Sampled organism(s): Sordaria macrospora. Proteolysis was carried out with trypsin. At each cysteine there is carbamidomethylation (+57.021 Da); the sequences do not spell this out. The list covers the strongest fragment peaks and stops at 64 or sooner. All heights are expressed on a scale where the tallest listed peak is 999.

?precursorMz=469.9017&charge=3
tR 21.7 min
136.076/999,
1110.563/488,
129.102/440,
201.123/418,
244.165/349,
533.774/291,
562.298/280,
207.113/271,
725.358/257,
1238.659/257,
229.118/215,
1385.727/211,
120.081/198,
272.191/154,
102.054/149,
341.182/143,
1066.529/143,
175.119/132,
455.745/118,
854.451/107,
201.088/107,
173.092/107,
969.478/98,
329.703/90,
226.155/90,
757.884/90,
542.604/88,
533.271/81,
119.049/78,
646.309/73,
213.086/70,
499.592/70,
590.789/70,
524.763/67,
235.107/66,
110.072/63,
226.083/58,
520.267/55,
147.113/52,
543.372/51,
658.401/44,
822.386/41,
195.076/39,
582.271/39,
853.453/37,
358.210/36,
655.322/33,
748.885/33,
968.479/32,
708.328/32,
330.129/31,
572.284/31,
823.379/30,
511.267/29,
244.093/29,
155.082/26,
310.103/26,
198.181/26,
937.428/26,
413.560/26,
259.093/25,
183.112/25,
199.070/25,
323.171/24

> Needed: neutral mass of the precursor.
Using (m/z − 1.00728) × 3, the mass is 1406.683 Da.

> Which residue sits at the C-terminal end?
Lysine (K)

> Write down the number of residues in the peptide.
12 residues long.

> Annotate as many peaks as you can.
147.113 y1 +K, 244.165 y2 +P, 358.210 y3 +N, 562.298 y5 +GF, 725.358 y6 +Y, 853.453 y7 +K, 968.479 y8 +D, 533.271 y9²⁺ +P, 229.118 b2 +VE, 129.102 y1-H2O, 226.155 y2-H2O, 341.182 y3-NH3, 708.328 y6-NH3, 524.763 y9-NH3²⁺, 646.309 y11-NH3²⁺, 201.123 a2, 213.086 PD internal, 226.083 EN-H2O internal, 244.093 EN internal, 102.054 E immonium, 120.081 F immonium, 136.076 Y immonium

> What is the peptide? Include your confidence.
VENPDKYGFNPK, probability 0.99
Apparently also in the isolation window: YAEEFKAEHDDLVRR (4+, m/z 470.23): 175.119 y1, 235.107 b2, 543.372 y4, 658.401 y5, 1110.563 y9, 1238.659 y10, 1385.727 y11